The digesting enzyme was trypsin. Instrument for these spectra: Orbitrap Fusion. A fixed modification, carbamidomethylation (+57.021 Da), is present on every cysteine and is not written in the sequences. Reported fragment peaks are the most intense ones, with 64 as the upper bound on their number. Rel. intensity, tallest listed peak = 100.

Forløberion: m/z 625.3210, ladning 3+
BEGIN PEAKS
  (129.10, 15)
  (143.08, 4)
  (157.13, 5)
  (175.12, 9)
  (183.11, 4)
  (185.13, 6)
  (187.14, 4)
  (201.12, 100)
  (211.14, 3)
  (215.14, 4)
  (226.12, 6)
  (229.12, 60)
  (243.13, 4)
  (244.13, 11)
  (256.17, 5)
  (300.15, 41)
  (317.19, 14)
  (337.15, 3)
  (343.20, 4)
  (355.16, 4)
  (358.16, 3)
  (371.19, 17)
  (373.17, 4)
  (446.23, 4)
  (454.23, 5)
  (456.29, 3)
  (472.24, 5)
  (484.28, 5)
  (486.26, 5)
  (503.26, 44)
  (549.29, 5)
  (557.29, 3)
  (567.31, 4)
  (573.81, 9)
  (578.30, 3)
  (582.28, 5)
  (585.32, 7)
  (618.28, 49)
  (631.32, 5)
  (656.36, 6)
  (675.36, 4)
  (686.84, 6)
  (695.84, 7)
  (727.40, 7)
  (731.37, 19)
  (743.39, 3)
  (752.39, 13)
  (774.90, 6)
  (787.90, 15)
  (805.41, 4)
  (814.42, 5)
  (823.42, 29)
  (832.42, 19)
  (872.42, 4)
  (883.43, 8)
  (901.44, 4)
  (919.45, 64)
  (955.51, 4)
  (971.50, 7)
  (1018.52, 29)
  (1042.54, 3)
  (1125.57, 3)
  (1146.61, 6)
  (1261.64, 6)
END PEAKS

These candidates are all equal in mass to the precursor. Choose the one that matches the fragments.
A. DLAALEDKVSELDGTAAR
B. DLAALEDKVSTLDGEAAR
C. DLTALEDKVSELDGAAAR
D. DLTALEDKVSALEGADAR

The answer is B. How many b and y ions does each candidate match? 19 for A, 23 for B, 4 for C and 5 for D.

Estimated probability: 0.99
Explained peaks: int. AA 143.08, int. LA-CO 157.13, y1 175.12, int. LA 185.13, int. TL-CO 187.14, a2 201.12, int. TL 215.14, b2 229.12, int. LE 243.13, int. DK 244.13, int. LAA 256.17, b3 300.15, y3 317.19, a4 343.20, int. EDK-H2O 355.16, int. LED 358.16, b4 371.19, int. EDK 373.17, y4 446.23, int. EDKV 472.24, b5 484.28, int. LEDK 486.26, y5 503.26, y16(3+) 549.29, y11(2+) 573.81, y6 618.28, y12(2+) 631.32, y13-H2O(2+) 686.84, y13(2+) 695.84, y7 731.37, y14(2+) 752.39, y15(2+) 787.90, y16(2+) 823.42, y8 832.42, y9-H2O 901.44, y9 919.45, b9 955.51, y10 1018.52, b10 1042.54, b11-H2O 1125.57, y11 1146.61, y12 1261.64